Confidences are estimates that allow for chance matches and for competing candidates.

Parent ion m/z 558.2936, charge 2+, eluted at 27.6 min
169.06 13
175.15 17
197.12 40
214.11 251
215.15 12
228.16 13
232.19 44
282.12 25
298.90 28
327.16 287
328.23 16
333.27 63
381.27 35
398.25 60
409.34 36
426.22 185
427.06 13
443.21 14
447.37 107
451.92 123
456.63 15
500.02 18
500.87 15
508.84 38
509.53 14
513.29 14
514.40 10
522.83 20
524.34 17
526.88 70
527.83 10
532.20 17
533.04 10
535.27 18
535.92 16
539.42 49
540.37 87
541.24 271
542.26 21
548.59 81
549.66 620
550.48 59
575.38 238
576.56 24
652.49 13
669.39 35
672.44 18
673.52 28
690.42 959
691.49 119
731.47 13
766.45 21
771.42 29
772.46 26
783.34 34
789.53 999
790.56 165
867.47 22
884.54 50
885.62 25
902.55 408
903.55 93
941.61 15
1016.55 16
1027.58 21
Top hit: VNIVDQNTGR - very strong
Modifications: none; Formula: C45H78N16O17; Monoisotopic mass: 1114.5731 Da; Precursor error: -0.4 ppm; Bonds covered: 9 of 9
Assignments:
789.53  y7
690.42  y6
549.66  p-H2O++
902.55  y8
327.16  b3
541.24  b5
214.11  b2
575.38  y5
426.22  b4
790.56  y7 isotope
451.92  y8++
691.49  y6 isotope
447.37  y4
903.55  y8 isotope
333.27  y3
232.19  y2
197.12  b2-NH3
508.84  y9++
409.34  b4-NH3
669.39  b6
783.34  b7
771.42  y7-H2O
673.52  y6-NH3
576.56  y5 isotope
867.47  b8-NH3
542.26  b5 isotope
766.45  b7-NH3
175.15  y1
427.06  b4 isotope

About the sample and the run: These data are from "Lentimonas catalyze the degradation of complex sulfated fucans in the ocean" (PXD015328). Experimental condition: organism: Lentimonas sp; material: cells; extract: soluble proteins, in-gel tryptic digest. The proteins were cleaved with trypsin. For these measurements the instrument was LTQ Orbitrap and fragmentation was done by CID. The fragment scans are low resolution (about ±0.5 m/z).